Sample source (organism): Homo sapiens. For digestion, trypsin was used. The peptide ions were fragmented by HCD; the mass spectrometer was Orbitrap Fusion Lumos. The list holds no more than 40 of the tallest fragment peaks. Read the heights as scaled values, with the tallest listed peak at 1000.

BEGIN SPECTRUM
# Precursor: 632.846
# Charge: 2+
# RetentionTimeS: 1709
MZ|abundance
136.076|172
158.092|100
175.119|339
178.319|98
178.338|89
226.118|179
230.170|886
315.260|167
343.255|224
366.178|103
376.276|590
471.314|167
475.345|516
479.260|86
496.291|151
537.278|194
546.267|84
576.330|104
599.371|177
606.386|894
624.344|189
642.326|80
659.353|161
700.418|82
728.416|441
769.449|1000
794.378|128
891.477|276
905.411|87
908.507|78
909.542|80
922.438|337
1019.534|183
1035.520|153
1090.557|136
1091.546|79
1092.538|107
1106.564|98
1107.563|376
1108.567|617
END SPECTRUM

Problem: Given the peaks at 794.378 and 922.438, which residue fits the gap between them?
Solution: Observed 128.060, residue mass 128.059, matched to glutamine (Q).

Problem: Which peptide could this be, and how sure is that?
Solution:
1) [TMT6plex]-LQQEYQAR, probability 99%

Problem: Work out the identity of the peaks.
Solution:
y(1) 175.12
y(4) 537.28
y(6) 794.38
y(7) 922.44
b(1) 343.26
b(2) 471.31
b(3) 599.37
b(4) 728.42
b(5) 891.48
b(6) 1019.53
y(1)-NH3 158.09
y(7)-NH3 905.41
a(1) 315.26
a(4) 700.42
imm(Y) 136.08
whole tag 230.17

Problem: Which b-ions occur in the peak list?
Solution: b1, b2, b3, b4, b5 and b6.

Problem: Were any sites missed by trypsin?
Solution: Missed cleavages: none.

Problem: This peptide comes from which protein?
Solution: MIF4G domain-containing protein (MIF4GD, A9UHW6), residues 83 to 90.

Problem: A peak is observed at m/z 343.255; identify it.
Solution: m/z 343.255 is identified as b(1), representing the first residue (L), charge 1+.